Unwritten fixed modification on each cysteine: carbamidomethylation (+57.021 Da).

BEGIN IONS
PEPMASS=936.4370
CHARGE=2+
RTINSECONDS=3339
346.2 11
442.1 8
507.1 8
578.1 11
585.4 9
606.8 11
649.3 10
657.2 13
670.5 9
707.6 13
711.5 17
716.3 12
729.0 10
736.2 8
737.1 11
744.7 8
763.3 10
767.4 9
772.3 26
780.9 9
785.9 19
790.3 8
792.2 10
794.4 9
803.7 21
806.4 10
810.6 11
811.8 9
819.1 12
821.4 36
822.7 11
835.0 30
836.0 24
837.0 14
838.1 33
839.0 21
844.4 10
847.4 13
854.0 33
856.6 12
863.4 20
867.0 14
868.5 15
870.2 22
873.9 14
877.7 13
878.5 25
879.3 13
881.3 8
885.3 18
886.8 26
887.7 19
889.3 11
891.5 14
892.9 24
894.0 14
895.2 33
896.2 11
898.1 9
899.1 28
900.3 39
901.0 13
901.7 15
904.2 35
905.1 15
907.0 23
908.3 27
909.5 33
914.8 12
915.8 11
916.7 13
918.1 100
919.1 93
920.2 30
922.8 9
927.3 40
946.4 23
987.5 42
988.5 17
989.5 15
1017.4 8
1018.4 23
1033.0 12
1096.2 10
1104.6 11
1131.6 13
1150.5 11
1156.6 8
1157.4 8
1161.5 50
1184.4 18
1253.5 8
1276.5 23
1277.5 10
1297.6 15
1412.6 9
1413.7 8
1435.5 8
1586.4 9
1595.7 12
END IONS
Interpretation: YLATFDGSADDADAIGAAK 90%
PTMs: none | Formula: C81H122N20O31 | Backbone bonds with an ion: 8 of 18 | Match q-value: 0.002 | Measured neutral mass: 1870.859 Da | Order not fixed by the main ion series: Y1-L2, A3-F5, A12-I15, G16-K19
Assignments: 346.2 y4, 578.1 b5-H2O, 711.5 b6, 716.3 y8, 927.3 parent-H2O++, 946.4 y10, 1017.4 y11, 1104.6 y12, 1156.6 b11, 1161.5 y13, 1276.5 y14, 1277.5 y14 iso1, 1595.7 y17

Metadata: enzyme=trypsin. Fragmented using CID. Fragment tolerance: 0.5 m/z.